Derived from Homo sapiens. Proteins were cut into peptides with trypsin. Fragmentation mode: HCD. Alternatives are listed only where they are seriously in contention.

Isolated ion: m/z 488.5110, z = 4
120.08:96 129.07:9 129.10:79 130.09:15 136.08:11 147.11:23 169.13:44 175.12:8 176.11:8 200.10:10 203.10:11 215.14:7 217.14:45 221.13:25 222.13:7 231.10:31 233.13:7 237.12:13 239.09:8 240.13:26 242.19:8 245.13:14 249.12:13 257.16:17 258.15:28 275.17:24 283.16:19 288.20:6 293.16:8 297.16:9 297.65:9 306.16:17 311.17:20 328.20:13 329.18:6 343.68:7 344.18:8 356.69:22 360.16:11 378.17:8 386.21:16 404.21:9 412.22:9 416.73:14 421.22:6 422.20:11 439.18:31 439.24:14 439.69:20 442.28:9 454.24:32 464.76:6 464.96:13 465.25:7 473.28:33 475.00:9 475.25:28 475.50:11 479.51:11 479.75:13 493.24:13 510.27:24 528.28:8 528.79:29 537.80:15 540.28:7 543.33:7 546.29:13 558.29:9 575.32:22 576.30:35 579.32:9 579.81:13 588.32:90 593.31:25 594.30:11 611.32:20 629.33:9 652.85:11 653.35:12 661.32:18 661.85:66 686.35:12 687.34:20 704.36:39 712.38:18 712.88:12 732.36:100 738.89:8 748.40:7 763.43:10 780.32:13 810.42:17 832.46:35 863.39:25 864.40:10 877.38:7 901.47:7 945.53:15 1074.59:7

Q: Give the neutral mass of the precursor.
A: Neutral mass = 4 × (m/z − 1.00728) = 1950.015 Da.

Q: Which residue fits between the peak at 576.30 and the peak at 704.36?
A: The interval measures 128.06 and matches glutamine (Q), residue mass 128.06.

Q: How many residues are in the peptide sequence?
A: 17 residues long.

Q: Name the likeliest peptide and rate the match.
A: EKAQATFTEIKQTAEQK
Estimated probability: 99%
Close rivals: none in contention

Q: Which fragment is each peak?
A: 147.11 y1, 275.17 y2, 475.25 y4, 576.30 y5, 704.36 y6, 832.46 y7, 416.73 y7(2+), 945.53 y8, 473.28 y8(2+), 1074.59 y9, 537.80 y9(2+), 588.32 y10(2+), 661.85 y11(2+), 712.38 y12(2+), 258.15 b2, 329.18 b3, 528.28 b5, 629.33 b6, 738.89 b13(2+), 129.10 y1-H2O, 130.09 y1-NH3, 257.16 y2-H2O, 386.21 y3-H2O, 558.29 y5-H2O, 686.35 y6-H2O, 687.34 y6-NH3, 343.68 y6-H2O(2+), 464.76 y8-NH3(2+), 528.79 y9-H2O(2+), 579.32 y10-H2O(2+), 579.81 y10-NH3(2+), 652.85 y11-H2O(2+), 653.35 y11-NH3(2+), 240.13 b2-H2O, 311.17 b3-H2O, 439.24 b4-H2O, 510.27 b5-H2O, 611.32 b6-H2O, 306.16 b6-H2O(2+), 200.10 int. AQ, 203.10 int. TE-CO, 221.13 int. TF-CO, 231.10 int. TE, 242.19 int. IK, 249.12 int. TF, 328.20 int. KAQ, 344.18 int. TEI, 360.16 int. FTE-H2O, 378.17 int. FTE, 120.08 immonium F